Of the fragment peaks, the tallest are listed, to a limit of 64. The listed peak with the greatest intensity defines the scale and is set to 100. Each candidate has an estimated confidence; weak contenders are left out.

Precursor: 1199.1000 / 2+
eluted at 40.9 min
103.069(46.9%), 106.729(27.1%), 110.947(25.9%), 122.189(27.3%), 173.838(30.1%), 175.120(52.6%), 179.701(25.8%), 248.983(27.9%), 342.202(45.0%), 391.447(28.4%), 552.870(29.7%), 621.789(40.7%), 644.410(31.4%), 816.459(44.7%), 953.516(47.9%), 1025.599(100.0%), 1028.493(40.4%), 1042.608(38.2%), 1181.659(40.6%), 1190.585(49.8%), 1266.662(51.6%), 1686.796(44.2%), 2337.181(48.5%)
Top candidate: IVEVNGVC[Carbamidomethyl]MEGKQHGDVVSAIR
Probability correct: 0.90
Formula: C100H169N31O33S2 | Precursor error: -3.6 ppm | Explained intensity: 33% | Backbone bonds with an ion: 6 of 21
Peak labels: 175.120 y1 | 644.410 y6 | 816.459 y8 | 953.516 y9 | 1686.796 y15 | 342.202 b3 | 1190.585 p-NH3²⁺

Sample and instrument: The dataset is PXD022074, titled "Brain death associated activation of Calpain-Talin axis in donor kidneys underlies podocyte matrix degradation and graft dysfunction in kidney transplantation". Biological source: Homo sapiens. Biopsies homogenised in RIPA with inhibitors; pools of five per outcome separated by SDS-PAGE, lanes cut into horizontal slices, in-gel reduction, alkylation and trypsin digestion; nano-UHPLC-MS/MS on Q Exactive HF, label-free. The sample: run type: fraction series; material: kidney cortex biopsy, pooled; fraction: gel slice 14. Protease: trypsin. Instrument of acquisition: Q Exactive HF.